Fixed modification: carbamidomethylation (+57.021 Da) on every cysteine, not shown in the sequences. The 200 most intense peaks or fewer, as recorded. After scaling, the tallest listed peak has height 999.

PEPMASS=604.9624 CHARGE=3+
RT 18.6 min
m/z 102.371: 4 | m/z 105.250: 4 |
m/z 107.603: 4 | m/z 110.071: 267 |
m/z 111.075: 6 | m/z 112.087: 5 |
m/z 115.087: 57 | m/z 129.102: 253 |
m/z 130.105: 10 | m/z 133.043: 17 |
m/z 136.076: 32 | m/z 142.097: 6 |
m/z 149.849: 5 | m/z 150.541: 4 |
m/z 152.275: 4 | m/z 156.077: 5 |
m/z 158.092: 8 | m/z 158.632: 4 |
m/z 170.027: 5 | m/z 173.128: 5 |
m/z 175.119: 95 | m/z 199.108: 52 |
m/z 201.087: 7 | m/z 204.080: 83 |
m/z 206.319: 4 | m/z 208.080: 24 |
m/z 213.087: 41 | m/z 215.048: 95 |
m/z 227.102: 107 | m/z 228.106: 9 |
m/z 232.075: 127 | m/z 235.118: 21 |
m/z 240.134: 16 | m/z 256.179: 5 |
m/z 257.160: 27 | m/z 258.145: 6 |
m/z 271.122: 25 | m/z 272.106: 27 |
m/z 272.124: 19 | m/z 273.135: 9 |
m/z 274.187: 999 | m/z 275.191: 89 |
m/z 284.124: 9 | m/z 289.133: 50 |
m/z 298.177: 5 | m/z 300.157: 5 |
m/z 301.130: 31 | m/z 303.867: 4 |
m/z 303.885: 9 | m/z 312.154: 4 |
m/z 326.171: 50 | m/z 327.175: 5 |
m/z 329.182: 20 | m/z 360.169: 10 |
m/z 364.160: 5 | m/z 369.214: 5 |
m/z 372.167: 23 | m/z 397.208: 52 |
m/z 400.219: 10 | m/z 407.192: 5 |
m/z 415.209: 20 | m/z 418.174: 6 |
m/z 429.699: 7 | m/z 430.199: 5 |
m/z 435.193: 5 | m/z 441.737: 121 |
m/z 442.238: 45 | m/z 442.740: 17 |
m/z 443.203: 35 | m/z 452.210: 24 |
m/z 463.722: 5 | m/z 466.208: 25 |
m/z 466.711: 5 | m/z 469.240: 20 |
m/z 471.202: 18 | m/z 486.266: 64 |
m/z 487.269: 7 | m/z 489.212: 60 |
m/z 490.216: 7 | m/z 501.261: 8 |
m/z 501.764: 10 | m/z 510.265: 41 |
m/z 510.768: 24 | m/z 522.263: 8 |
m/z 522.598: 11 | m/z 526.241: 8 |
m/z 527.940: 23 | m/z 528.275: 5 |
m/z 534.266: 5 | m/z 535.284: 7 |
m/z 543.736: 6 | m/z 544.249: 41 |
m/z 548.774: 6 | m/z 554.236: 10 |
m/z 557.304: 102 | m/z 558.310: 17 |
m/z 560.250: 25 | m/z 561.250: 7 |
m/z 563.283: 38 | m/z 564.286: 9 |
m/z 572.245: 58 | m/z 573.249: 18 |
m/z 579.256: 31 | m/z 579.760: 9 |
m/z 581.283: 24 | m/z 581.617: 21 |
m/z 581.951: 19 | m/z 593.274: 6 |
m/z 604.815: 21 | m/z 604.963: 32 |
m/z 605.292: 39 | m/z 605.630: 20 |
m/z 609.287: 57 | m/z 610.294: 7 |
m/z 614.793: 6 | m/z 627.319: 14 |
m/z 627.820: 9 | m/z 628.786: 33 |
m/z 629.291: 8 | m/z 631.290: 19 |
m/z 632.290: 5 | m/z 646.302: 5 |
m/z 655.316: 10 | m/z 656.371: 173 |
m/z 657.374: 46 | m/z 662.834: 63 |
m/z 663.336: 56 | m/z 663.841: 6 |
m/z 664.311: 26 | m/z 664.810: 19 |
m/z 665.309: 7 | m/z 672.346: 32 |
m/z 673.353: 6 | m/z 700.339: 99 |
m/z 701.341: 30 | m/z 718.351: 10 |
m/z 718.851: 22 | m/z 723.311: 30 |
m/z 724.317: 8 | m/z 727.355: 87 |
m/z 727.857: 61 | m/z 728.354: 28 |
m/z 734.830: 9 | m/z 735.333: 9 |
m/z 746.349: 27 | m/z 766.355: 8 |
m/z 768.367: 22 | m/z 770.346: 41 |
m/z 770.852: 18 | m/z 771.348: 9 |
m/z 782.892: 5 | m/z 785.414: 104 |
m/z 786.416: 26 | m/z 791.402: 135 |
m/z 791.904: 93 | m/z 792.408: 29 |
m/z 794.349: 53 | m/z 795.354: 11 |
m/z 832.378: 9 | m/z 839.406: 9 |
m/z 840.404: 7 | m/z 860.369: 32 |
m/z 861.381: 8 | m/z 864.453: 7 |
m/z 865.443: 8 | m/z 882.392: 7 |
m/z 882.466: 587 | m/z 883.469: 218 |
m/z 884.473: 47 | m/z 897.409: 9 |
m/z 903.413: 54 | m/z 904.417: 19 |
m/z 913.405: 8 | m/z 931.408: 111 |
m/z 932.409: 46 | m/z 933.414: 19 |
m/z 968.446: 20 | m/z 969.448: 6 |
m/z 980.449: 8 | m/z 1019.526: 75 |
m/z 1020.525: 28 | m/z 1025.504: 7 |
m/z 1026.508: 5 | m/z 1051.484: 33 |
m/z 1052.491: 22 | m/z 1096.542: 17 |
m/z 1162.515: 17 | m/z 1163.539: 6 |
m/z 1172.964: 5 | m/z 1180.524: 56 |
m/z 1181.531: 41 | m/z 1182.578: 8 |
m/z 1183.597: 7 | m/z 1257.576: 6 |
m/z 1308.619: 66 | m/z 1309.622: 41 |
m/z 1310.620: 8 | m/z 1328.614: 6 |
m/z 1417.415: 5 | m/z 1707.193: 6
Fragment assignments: 175.119 [y(1)] | 274.187 [y(2)] | 486.266 [y(4)] | 557.304 [y(5)] | 656.371 [y(6)] | 785.414 [y(7)] | 882.466 [y(8)] | 441.737 [y(8) 2+] | 1019.526 [y(9)] | 510.265 [y(9) 2+] | 627.319 [y(11) 2+] | 662.834 [y(12) 2+] | 727.355 [y(13) 2+] | 791.402 [y(14) 2+] | 527.940 [y(14) 3+] | 581.283 [y(15) 3+] | 232.075 [b(2)] | 360.169 [b(3)] | 489.212 [b(4)] | 560.250 [b(5)] | 631.290 [b(6)] | 794.349 [b(7)] | 931.408 [b(8)] | 466.208 [b(8) 2+] | 579.256 [b(10) 2+] | 628.786 [b(11) 2+] | 664.311 [b(12) 2+] | 770.346 [b(14) 2+] | 158.092 [y(1)-NH3] | 256.179 [y(2)-H2O] | 257.160 [y(2)-NH3] | 469.240 [y(4)-NH3] | 864.453 [y(8)-H2O] | 865.443 [y(8)-NH3] | 501.261 [y(9)-H2O 2+] | 718.351 [y(13)-H2O 2+] | 782.892 [y(14)-NH3 2+] | 471.202 [b(4)-H2O] | 913.405 [b(8)-H2O] | 204.080 [a(2)] | 766.355 [a(7)] | 903.413 [a(8)] | 604.963 [parent 3+] | 199.108 [PE-CO internal] | 201.087 [EA internal] | 213.087 [PD internal] | 227.102 [PE internal] | 235.118 [HP internal] | 240.134 [KE-H2O internal] | 258.145 [KE internal] | 272.124 [EAA internal] | 273.135 [YH-CO internal] | 284.124 [APD internal] | 289.133 [CK internal] | 300.157 [EVA internal] | 301.130 [YH internal] | 312.154 [PDV internal] | 326.171 [PEV internal] | 329.182 [KEA internal] | 364.160 [HPE internal] | 372.167 [AYH internal] | 397.208 [PEVA internal] | 400.219 [KEAA internal] | 418.174 [CKE internal] | 443.203 [AAYH internal] | 609.287 [PEVAPD internal] | 110.071 [H immonium] | 112.087 [R-NH3 immonium] | 133.043 [C(cam) immonium] | 136.076 [Y immonium] | 111.075 [H immonium isotope] | 228.106 [PE internal isotope] | 275.191 [y(2) isotope] | 327.175 [PEV internal isotope] | 442.238 [y(8) 2+ isotope] | 442.740 [y(8) 2+ 2nd isotope] | 466.711 [b(8) 2+ isotope] | 487.269 [y(4) isotope] | 490.216 [b(4) isotope] | 510.768 [y(9) 2+ isotope] | 528.275 [y(14) 3+ isotope] | 558.310 [y(5) isotope] | 561.250 [b(5) isotope] | 579.760 [b(10) 2+ isotope] | 581.617 [y(15) 3+ isotope] | 581.951 [y(15) 3+ 2nd isotope] | 605.292 [parent 3+ isotope] | 605.630 [parent 3+ 2nd isotope] | 610.294 [PEVAPD internal isotope] | 627.820 [y(11) 2+ isotope] | 629.291 [b(11) 2+ isotope] | 632.290 [b(6) isotope] | 657.374 [y(6) isotope] | 663.336 [y(12) 2+ isotope] | 663.841 [y(12) 2+ 2nd isotope] | 664.810 [b(12) 2+ isotope] | 665.309 [b(12) 2+ 2nd isotope] | 727.857 [y(13) 2+ isotope] | 728.354 [y(13) 2+ 2nd isotope] | 770.852 [b(14) 2+ isotope] | 771.348 [b(14) 2+ 2nd isotope] | 786.416 [y(7) isotope] | 791.904 [y(14) 2+ isotope] | 792.408 [y(14) 2+ 2nd isotope] | 795.354 [b(7) isotope] | 883.469 [y(8) isotope] | 884.473 [y(8) 2nd isotope] | 904.417 [a(8) isotope] | 932.409 [b(8) isotope] | 933.414 [b(8) 2nd isotope] | 1020.525 [y(9) isotope]
Proposed peptides:
#1 ACKEAAYHPEVAPDVR	almost certain, 99%
Mods: only the fixed ones; Molecular formula: C78H121N23O25S; Theoretical neutral mass: 1811.8625 Da; Mass error: +1.6 ppm; Protein match: Talin-1 (TLN1, Q9Y490); Species: Homo sapiens

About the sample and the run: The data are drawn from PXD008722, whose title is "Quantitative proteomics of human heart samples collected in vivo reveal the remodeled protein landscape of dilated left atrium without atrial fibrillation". The sample was sourced from Homo sapiens. The sample: material: right atrium biopsy; clinical group: mitral valve regurgitation; fraction: 6. The protein sample was treated with trypsin for digestion. Instrument: Q Exactive (fragmentation by HCD).